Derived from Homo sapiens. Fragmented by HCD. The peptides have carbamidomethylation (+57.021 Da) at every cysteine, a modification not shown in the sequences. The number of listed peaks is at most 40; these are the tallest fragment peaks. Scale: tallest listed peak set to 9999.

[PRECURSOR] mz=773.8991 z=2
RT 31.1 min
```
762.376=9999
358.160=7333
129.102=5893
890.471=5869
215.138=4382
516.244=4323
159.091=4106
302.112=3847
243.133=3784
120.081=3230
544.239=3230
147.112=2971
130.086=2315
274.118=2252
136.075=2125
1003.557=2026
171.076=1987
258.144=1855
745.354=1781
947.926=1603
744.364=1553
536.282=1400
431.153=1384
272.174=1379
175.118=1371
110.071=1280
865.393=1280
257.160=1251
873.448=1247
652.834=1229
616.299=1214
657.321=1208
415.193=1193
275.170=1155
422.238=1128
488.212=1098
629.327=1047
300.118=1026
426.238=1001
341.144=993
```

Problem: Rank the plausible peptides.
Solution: LEDWIKPENFQK (very strong, 99%)

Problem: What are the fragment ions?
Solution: 120.081 (immonium F); 129.102 (y1-H2O+); 130.086 (y1-NH3+); 147.112 (y1+); 159.091 (immonium W); 215.138 (a2+); 243.133 (b2+); 257.160 (y2-H2O+); 258.144 (y2-NH3+); 274.118 (int(DW-CO)); 275.170 (y2+); 302.112 (int(DW)); 341.144 (int(PEN)); 358.160 (b3+); 415.193 (int(DWI)); 422.238 (y3+); 431.153 (int(EDW)); 488.212 (int(PENF)); 516.244 (a4+); 536.282 (y4+); 544.239 (b4+); 629.327 (a5+); 652.834 (y10++); 657.321 (b5+); 744.364 (y6-H2O+); 745.354 (y6-NH3+); 762.376 (y6+); 873.448 (y7-NH3+); 890.471 (y7+); 1003.557 (y8+)

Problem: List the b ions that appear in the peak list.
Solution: b2, b3, b4 and b5.

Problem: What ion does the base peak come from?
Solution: The annotation at m/z 762.376 is y6+, which stands for the last 6 residues (PENFQK), charge 1+.